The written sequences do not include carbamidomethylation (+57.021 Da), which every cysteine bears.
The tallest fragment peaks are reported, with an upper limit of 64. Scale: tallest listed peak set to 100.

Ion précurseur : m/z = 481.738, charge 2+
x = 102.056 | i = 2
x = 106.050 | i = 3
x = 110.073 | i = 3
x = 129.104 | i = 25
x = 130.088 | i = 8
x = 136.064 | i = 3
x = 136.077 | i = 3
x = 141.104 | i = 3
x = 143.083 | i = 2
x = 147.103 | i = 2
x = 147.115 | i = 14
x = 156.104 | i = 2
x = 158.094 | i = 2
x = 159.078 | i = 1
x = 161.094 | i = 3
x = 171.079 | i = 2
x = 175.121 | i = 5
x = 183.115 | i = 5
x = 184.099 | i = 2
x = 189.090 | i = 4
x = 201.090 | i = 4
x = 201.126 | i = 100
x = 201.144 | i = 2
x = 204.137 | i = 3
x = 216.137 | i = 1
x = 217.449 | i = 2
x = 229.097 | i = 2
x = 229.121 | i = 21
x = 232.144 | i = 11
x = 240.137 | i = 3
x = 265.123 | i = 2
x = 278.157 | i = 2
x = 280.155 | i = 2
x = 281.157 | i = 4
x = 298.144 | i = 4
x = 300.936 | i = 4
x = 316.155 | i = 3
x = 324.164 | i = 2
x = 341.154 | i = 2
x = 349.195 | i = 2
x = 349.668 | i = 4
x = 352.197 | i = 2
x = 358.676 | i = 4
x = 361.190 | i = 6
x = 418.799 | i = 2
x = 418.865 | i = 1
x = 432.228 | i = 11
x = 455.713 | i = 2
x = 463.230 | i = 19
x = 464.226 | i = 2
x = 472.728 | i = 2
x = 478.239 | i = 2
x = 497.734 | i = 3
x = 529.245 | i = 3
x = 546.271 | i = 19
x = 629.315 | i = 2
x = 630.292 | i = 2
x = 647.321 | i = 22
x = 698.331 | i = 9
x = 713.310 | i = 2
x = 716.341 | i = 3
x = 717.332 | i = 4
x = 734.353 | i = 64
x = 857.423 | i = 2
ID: DLSTNAEGR 99%
Elemental formula: C37H63N13O17 | Calculated mass: 961.4465 Da | Matched intensity: 67% | Bond coverage: 7 of 8 | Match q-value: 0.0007 | From protein: Hypoxanthine phosphoribosyltransferase (hpt, A0A2R8A3R4) | Residues: 84-92
Assigned peaks: a2 = 201.126, y7 = 734.353, y6 = 647.321, b2 = 229.121, y5 = 546.271, y2 = 232.144, y4 = 432.228, y3 = 361.190, y1 = 175.121, y7-H2O²⁺ = 358.676, b3-H2O = 298.144, int(AE) = 201.090, int(ST) = 189.090, y7-NH3 = 717.332, y5-NH3 = 529.245, y7-H2O = 716.341, b3 = 316.155, int(ST-CO) = 161.094, immonium E = 102.056, int(ST-H2O) = 171.079, precursor-H2O²⁺ = 472.728, y6²⁺ = 324.164, y6-H2O = 629.315, y1-NH3 = 158.094, y5-NH3²⁺ = 265.123, y6-NH3 = 630.292

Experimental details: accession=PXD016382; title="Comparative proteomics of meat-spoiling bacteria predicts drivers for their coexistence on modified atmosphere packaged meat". Sample details: material: bacterial cells; medium: meat simulation medium; time: exponential growth phase. The protease here was trypsin. Instrument = Q Exactive HF-X; fragmentation = HCD.